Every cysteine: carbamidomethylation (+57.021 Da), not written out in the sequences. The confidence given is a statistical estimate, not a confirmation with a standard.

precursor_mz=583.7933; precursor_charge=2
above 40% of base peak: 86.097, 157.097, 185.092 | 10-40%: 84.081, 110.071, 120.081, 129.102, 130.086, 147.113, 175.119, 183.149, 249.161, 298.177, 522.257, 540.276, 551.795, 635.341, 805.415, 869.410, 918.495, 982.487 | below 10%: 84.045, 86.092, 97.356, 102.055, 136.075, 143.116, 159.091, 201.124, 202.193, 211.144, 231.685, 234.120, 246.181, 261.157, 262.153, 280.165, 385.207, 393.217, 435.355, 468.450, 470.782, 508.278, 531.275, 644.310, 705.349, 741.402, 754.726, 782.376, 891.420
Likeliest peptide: SPLSM(+15.99)LEM(+15.99)VK (confidence 99%)
Modifications: oxidation on M5 and oxidation on M8; Calculated monoisotopic mass: 1165.5723 Da; Mass error: -0.2 ppm; Share of listed intensity explained: 76%; Bonds covered: 9 of 9; From protein: Protein MMS22-like (MMS22L, Q6ZRQ5); Residues: 454-463; Measured neutral mass: 1165.572 Da; Stretches of unproven order: none
Assignments: 84.045 (imm E-H2O) | 84.081 (imm K-NH3) | 86.097 (imm L/I) | 102.055 (imm E) | 129.102 (y1-H2O) | 130.086 (y1-NH3) | 147.113 (y1) | 157.097 (a2) | 183.149 (internal PL-CO) | 185.092 (b2) | 201.124 (internal LS) | 211.144 (internal PL) | 246.181 (y2) | 280.165 (b3-H2O) | 298.177 (b3) | 385.207 (b4) | 393.217 (y3) | 508.278 (y9-CH4SO^2+) | 522.257 (y4) | 531.275 (y9-H2O^2+) | 540.276 (y9^2+) | 551.795 (prec-CH4SO^2+) | 635.341 (y5) | 782.376 (y6) | 805.415 (y7-CH4SO) | 869.410 (y7) | 918.495 (y8-CH4SO) | 982.487 (y8)

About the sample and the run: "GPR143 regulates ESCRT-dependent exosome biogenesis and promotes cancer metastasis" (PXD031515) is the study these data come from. Taxonomy: Homo sapiens. Data were collected on Q Exactive.